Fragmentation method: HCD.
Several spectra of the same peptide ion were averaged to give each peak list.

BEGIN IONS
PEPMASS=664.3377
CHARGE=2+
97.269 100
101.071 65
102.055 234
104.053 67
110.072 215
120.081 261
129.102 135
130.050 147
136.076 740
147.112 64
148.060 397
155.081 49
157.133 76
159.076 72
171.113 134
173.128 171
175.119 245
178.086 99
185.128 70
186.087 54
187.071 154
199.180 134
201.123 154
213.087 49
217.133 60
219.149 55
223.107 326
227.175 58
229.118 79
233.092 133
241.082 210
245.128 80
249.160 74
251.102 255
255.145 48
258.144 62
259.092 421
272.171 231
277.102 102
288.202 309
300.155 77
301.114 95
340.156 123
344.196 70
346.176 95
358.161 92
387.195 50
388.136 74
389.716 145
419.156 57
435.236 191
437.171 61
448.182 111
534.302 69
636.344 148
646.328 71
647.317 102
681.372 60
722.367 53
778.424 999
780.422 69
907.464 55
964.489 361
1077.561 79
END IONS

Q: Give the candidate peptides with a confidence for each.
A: YSIGQ(+0.98)PFVYPR
Est. probability: 99%
Other possibilities: n/a

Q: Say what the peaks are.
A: y1 175.119, y2 272.171, y3 435.236, y4 534.302, y5 681.372, y6 778.424, y6++ 389.716, y7 907.464, y8 964.489, b2 251.102, y2-NH3 255.145, b2-H2O 233.092, b3-H2O 346.176, a2 223.107, int. GQ(+0.98)-CO 159.076, int. IG 171.113, int. SI-CO 173.128, int. GQ(+0.98) 187.071, int. SI 201.123, int. PF-CO 217.133, int. PF 245.128, int. SIG 258.144, int. IGQ(+0.98) 300.155, int. PFV 344.196, imm(F) 120.081, imm(Y) 136.076

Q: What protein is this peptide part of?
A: Citrate synthase (gltA, P0ABH7), residues 179 to 189.

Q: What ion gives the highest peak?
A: m/z 778.424 is assigned as y6, that is, the last 6 residues (PFVYPR), charge 1+.

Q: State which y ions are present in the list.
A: y1, y2, y3, y4, y5, y6, y7 and y8.